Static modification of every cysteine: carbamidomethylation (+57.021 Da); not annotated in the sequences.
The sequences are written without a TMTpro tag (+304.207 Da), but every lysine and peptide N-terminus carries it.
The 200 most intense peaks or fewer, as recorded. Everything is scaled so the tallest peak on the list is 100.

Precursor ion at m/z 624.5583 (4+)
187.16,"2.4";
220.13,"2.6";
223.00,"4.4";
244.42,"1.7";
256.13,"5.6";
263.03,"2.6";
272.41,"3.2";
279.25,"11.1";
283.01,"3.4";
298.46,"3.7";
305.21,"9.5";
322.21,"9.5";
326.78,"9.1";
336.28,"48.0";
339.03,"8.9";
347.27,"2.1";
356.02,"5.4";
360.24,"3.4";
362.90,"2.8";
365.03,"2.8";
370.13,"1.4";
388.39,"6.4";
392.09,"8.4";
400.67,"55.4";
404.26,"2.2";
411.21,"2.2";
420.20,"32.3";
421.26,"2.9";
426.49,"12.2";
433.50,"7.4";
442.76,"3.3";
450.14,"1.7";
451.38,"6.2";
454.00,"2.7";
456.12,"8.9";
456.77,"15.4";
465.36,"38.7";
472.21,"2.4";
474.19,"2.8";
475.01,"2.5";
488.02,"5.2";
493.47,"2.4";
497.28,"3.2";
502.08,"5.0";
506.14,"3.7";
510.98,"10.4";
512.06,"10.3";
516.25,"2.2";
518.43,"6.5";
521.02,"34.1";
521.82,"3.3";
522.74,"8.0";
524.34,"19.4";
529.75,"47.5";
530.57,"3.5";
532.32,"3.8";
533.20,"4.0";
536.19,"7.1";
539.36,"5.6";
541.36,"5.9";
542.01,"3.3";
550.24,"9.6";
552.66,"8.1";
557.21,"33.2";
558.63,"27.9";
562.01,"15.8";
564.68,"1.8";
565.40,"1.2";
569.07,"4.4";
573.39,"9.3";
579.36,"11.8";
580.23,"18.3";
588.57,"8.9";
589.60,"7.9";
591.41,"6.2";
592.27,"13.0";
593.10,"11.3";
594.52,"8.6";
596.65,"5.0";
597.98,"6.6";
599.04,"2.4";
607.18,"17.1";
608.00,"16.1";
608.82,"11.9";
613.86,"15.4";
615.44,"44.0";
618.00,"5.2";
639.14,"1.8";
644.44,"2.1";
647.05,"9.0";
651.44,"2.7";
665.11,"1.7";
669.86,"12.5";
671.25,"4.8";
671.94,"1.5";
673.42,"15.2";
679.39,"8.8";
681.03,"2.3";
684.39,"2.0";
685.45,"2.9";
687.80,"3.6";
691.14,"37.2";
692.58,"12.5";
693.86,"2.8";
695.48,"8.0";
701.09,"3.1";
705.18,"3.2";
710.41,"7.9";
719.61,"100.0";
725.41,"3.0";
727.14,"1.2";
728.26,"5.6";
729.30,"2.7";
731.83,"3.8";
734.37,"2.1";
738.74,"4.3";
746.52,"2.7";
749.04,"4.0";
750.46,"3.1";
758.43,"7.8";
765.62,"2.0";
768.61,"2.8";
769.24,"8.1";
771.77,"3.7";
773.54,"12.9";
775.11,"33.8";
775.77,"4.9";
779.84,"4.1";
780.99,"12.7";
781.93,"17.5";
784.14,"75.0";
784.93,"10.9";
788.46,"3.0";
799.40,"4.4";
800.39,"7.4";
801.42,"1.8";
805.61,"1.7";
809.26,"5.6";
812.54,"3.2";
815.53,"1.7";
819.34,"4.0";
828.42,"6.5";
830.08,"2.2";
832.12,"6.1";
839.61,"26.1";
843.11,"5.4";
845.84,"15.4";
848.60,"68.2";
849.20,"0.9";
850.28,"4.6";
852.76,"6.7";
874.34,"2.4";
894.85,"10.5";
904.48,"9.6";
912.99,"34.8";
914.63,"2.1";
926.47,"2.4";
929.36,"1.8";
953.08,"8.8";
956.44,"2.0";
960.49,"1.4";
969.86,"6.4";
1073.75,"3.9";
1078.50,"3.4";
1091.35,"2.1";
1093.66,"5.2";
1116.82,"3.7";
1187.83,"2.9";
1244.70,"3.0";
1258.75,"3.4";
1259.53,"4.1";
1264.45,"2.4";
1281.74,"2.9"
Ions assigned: 451.38 y1+, 580.23 y2+, 426.49 y4++, 562.01 y7++, 691.14 y9++, 719.61 y10++, 784.14 y11++, 848.60 y12++, 912.99 y13++, 647.05 y14+++, 420.20 b1+, 557.21 b2+, 279.25 b2++, 671.25 b3+, 336.28 b3++, 800.39 b4+, 400.67 b4++, 929.36 b5+, 465.36 b5++, 529.75 b6++, 613.86 b8-H2O++, 392.09 a1+, 421.26 b1+ iso1, 801.42 b4+ iso1
Putative IDs:
1. DHNEEEGEETGLRDEK (0.99)
Formula: C90[13C]14H165N25[15N]4O41
Monoisotopic mass: 2494.2069 Da
Precursor mass error: -1.1 ppm
Bonds covered: 11 of 15
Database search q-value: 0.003
Taxon: Homo sapiens
Residues whose order the peaks leave open: T10-L12, R13-D14

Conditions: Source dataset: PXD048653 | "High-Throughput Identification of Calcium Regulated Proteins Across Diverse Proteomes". The sample was obtained from Homo sapiens. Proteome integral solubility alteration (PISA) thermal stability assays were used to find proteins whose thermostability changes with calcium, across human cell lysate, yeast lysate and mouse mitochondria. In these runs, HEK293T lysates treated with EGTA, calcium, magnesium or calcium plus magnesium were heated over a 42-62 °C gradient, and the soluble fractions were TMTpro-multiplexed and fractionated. Experimental condition: strain: HEK293T; material: cell lysate, soluble fraction after heating; treatment: thermal gradient 42-62 °C (PISA); fraction: 2. Proteolysis: trypsin. How were the spectra acquired? On Orbitrap Eclipse, using CID. Low-resolution MS/MS; allow 0.5 m/z on fragment masses.